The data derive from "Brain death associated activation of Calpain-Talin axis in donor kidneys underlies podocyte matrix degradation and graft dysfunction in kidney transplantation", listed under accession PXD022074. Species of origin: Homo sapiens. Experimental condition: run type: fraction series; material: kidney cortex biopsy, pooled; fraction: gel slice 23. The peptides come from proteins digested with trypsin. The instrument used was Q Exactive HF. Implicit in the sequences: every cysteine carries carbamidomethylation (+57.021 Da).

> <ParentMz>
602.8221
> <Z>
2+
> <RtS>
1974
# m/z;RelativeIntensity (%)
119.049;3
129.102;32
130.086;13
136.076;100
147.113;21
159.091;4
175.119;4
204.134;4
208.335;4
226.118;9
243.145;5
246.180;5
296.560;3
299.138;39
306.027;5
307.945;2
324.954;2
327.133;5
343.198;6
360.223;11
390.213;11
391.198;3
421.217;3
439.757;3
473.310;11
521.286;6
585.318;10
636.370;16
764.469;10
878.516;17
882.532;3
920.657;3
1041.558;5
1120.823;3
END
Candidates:
  YYNKYINVK (0.99)
Modified residues: none
Elemental formula: C58H85N13O15
Precursor error: +0.7 ppm
Explained intensity: 81%
Cleavages seen: 8 of 8
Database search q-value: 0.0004
Protein match: ATP synthase F(0) complex subunit f, mitochondrial (ATP5MF, P56134)
Location: 51-59
Protein's organism: Homo sapiens
Marked peaks:
136.076  Imm-Y
299.138  a2
129.102  y1-18
147.113  y1
878.516  y7
636.370  y5
130.086  y1-17
473.310  y4
360.223  y3
764.469  y6
343.198  y3-17
521.286  y8^2+
327.133  b2
246.180  y2
243.145  NK internal
1041.558  y8
391.198  YIN internal
439.757  y7^2+